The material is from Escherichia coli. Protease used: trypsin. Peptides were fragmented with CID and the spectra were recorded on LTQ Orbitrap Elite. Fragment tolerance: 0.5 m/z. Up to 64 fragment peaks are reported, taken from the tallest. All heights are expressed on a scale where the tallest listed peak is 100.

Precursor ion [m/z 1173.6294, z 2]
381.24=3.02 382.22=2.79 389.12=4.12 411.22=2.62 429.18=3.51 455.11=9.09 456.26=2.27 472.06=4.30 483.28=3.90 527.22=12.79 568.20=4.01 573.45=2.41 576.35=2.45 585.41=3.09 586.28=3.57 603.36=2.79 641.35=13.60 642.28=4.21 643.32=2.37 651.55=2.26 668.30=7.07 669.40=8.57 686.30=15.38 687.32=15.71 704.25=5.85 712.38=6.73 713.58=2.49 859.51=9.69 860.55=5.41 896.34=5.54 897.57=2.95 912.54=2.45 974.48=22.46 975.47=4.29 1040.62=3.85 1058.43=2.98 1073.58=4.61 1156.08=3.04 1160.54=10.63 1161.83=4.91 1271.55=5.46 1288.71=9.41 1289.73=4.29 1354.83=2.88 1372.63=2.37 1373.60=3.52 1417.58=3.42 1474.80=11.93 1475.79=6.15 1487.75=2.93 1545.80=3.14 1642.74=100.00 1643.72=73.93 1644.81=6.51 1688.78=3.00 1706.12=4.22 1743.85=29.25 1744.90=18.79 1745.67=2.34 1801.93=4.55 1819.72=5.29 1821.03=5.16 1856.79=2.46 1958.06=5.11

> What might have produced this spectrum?
QFLTLTPAGEQSVDFANPLAVK [near certain]

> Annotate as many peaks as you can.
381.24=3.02[?] 382.22=2.79[?] 389.12=4.12[b3] 411.22=2.62[?] 429.18=3.51[?] 455.11=9.09[?] 456.26=2.27[?] 472.06=4.30[?] 483.28=3.90[?] 527.22=12.79[y5] 568.20=4.01[?] 573.45=2.41[?] 576.35=2.45[?] 585.41=3.09[b5-H2O] 586.28=3.57[b5-NH3] 603.36=2.79[b5] 641.35=13.60[y6] 642.28=4.21[y6 13C] 643.32=2.37[?] 651.55=2.26[?] 668.30=7.07[?] 669.40=8.57[?] 686.30=15.38[b6-H2O] 687.32=15.71[b6-NH3] 704.25=5.85[b6] 712.38=6.73[y7] 713.58=2.49[y7 13C] 859.51=9.69[y8] 860.55=5.41[y8 13C] 896.34=5.54[?] 897.57=2.95[?] 912.54=2.45[b9-NH3] 974.48=22.46[y9] 975.47=4.29[y9 13C] 1040.62=3.85[b10-H2O] 1058.43=2.98[b10] 1073.58=4.61[y10] 1156.08=3.04[?] 1160.54=10.63[y11] 1161.83=4.91[?] 1271.55=5.46[y12-NH3] 1288.71=9.41[y12] 1289.73=4.29[y12 13C] 1354.83=2.88[b13-H2O] 1372.63=2.37[b13] 1373.60=3.52[?] 1417.58=3.42[y13] 1474.80=11.93[y14] 1475.79=6.15[y14 13C] 1487.75=2.93[b14] 1545.80=3.14[y15] 1642.74=100.00[y16] 1643.72=73.93[y16 13C] 1644.81=6.51[?] 1688.78=3.00[b16-NH3] 1706.12=4.22[?] 1743.85=29.25[y17] 1744.90=18.79[y17 13C] 1745.67=2.34[?] 1801.93=4.55[b17-H2O] 1819.72=5.29[b17] 1821.03=5.16[?] 1856.79=2.46[y18] 1958.06=5.11[y19]

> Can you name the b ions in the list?
b3, b5, b6, b10, b13, b14 and b17.